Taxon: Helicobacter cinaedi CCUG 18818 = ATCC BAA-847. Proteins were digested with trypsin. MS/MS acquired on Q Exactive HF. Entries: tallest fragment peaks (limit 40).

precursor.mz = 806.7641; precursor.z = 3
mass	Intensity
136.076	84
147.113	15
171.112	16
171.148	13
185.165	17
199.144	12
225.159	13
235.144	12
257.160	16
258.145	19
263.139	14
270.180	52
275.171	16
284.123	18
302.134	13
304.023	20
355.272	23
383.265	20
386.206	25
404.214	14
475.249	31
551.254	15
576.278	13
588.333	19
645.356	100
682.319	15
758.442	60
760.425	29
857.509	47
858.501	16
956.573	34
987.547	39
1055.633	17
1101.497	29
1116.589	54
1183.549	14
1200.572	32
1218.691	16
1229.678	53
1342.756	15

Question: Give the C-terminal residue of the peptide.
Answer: Lysine [K].

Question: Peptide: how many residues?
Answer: Residue count: 22.

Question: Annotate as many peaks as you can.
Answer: 645.356 = y6 | 136.076 = imm. Y | 758.442 = y7 | 857.509 = y8 | 956.573 = y9 | 1200.572 = b11 | 475.249 = y4 | 1101.497 = b10 | 386.206 = y3-H2O | 258.145 = y2-NH3 | 588.333 = y5 | 284.123 = b3-H2O | 1055.633 = y10 | 275.171 = y2 | 257.160 = y2-H2O | 1218.691 = y11 | 147.113 = y1 | 404.214 = y3 | 1183.549 = b11-NH3 | 263.139 = internal VY | 302.134 = b3 | 171.148 = internal VV-CO | 235.144 = internal VY-CO | 199.144 = internal VV

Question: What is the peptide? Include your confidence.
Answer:
  VDSVLENTNEVYVVVIGLAEQK, probability 0.99
Probable second peptide in the scan: IGVIIENLEEILTR, charge 2, m/z 806.47; its peaks: 171.112 = b2 | 270.180 = b3 | 383.265 = b4 | 987.547 = y8 | 1116.589 = y9 | 1229.678 = y10 | 1342.756 = y11